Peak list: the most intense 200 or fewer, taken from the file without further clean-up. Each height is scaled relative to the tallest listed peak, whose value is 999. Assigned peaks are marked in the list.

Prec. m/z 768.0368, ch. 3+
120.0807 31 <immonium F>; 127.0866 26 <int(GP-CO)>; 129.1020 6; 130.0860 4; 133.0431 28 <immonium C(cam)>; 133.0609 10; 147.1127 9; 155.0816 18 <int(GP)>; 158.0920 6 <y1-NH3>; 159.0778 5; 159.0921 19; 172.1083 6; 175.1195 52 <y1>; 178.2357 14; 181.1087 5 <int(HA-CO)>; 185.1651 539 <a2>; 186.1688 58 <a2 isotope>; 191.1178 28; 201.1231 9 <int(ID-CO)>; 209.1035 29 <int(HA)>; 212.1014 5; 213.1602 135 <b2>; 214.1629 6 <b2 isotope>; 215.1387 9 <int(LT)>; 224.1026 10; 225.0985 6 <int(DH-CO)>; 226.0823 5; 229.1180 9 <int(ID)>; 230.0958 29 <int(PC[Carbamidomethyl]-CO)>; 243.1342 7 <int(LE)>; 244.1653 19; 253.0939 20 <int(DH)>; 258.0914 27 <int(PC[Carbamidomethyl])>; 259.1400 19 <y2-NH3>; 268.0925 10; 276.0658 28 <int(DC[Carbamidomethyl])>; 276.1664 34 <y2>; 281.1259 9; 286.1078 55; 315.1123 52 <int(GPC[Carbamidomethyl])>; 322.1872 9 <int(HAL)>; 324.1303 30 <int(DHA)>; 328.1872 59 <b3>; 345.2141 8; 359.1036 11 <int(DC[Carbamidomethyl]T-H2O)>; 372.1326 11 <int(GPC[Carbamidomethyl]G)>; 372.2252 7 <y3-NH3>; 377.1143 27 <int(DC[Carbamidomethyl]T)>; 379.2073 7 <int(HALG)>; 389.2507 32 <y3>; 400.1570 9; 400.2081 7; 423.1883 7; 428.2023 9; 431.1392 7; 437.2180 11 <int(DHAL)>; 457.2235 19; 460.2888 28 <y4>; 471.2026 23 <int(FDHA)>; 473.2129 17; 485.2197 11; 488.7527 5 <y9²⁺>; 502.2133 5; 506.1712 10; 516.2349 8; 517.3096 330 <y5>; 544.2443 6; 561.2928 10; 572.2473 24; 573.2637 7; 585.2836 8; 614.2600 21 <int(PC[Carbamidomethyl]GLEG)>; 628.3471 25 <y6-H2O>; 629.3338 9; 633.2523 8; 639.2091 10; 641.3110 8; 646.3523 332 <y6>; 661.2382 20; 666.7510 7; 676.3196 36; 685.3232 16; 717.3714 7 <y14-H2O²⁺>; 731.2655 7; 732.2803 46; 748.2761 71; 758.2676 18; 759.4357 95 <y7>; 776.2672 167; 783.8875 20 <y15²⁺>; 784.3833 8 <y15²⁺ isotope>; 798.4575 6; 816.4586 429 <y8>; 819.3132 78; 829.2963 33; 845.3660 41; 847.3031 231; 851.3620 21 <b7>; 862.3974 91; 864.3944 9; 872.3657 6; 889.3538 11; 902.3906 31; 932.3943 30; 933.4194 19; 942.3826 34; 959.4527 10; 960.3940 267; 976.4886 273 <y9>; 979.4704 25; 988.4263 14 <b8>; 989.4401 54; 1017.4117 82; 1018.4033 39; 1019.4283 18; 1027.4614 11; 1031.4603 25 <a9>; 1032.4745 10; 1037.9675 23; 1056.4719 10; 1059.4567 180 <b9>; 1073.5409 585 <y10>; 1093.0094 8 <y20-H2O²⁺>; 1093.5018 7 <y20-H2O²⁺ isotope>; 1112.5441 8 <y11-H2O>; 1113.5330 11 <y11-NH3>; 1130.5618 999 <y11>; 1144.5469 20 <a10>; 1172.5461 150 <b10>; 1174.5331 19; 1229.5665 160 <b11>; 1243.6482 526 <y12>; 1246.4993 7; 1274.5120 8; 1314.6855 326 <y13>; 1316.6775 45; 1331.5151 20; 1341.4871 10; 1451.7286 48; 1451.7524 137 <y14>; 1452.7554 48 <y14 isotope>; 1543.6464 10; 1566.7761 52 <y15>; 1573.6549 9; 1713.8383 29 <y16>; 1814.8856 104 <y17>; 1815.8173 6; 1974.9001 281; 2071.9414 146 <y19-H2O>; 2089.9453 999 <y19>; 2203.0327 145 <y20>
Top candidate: VIDC[Carbamidomethyl]TFDHALGPC[Carbamidomethyl]GLEGALTR
Estimated probability: 99%
Formula: C98H156N28O32S2; Monoisotopic mass: 2301.0882 Da; Mass error: +0.2 ppm; Backbone bonds with an ion: 20 of 20; Protein match: glutamate synthase (NADH) (LOC113502498, A0A7E5WIC2); Protein positions: 599-619; Measured neutral mass: 2301.089 Da

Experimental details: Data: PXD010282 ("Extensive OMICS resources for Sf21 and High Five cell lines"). Organisms in this study: Spodoptera frugiperda and Trichoplusia ni. Recorded for this sample: strain: High Five; material: cells; extract: tryptic peptides, high pH reversed-phase prefractionated; method: MaxQuant Andromeda peak list, HCD FTMS. Digested with trypsin. Fragment m/z values are singly charged equivalents where a charge could be assigned, and as recorded otherwise.